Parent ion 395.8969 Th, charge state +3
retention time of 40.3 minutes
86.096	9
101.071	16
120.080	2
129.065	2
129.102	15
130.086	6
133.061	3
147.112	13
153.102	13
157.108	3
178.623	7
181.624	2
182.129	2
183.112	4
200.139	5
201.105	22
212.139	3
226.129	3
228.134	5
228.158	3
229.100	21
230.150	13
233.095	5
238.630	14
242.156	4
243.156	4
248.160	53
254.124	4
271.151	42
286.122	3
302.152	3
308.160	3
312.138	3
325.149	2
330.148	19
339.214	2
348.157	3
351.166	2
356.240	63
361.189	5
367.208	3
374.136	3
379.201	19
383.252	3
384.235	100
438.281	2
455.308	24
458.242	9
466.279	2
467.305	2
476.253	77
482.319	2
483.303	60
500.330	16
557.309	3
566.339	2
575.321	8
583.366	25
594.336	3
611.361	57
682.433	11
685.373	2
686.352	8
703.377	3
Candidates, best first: {"RNIVQVPMTK": "99%"}
Molecular formula: C51H92N16O14S; Monoisotopic mass: 1184.6700 Da; Explained intensity: 88%; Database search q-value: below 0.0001; Observed mass: 1184.669 Da; Stretches of unproven order: R1-N2
What each peak is:
147.112	y1
248.160	y2
379.201	y3
476.253	y4
238.630	y4++
575.321	y5
703.377	y6
271.151	b2
384.235	b3
483.303	b4
242.156	b4++
611.361	b5
129.102	y1-H2O
130.086	y1-NH3
230.150	y2-H2O
361.189	y3-H2O
458.242	y4-H2O
557.309	y5-H2O
685.373	y6-H2O
686.352	y6-NH3
254.124	b2-NH3
367.208	b3-NH3
466.279	b4-NH3
594.336	b5-NH3
243.156	a2
356.240	a3
455.308	a4
583.366	a5
200.139	int(NI-CO)
201.105	int(PM-CO)
228.134	int(NI)
229.100	int(PM)
233.095	int(MT)
312.138	int(PMT-H2O)
330.148	int(PMT)
86.096	Imm-L/I
101.071	Imm-Q

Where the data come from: The origin of the sample is Arabidopsis thaliana. Recorded for this sample: genotype: DCS1 overexpression (YFP tag); treatment: immunoprecipitation bait DCS1 (YFP tag). Cleaved with trypsin. Setup: Orbitrap Fusion, HCD.